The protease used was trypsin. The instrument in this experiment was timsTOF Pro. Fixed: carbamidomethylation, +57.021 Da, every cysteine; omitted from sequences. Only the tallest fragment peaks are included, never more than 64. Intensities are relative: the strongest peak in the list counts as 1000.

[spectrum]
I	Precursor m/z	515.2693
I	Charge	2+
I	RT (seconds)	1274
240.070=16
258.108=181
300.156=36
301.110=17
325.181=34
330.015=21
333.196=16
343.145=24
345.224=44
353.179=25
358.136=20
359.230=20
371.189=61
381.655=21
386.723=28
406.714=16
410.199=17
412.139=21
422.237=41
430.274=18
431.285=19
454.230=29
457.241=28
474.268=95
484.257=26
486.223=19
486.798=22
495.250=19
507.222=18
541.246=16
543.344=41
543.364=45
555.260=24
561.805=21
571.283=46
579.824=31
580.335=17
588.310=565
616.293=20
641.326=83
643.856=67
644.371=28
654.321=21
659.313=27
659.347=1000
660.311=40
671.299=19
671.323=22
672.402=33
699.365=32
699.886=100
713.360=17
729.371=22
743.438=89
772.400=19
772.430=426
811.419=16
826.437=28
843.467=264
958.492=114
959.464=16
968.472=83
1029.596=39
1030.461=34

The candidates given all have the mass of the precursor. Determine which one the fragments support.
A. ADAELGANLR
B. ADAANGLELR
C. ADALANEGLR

The answer is C. Looking at matched b and y ions, we get 6 for A, 6 for B and 11 for C.

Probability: 0.99
Explained peaks:
258.108  b3
300.156  int DAL
345.224  y3
353.179  b4-H2O
371.189  b4
386.723  y7^2+
422.237  y8^2+
457.241  y4-NH3
474.268  y4
571.283  y5-NH3
588.310  y5
659.347  y6
772.430  y7
826.437  y8-NH3
843.467  y8
958.492  y9
Likely co-fragmented peptide: MQQEGTKAEIAAIR (3+), giving y4 430.274, y5 543.364, y6 672.402, y7 743.438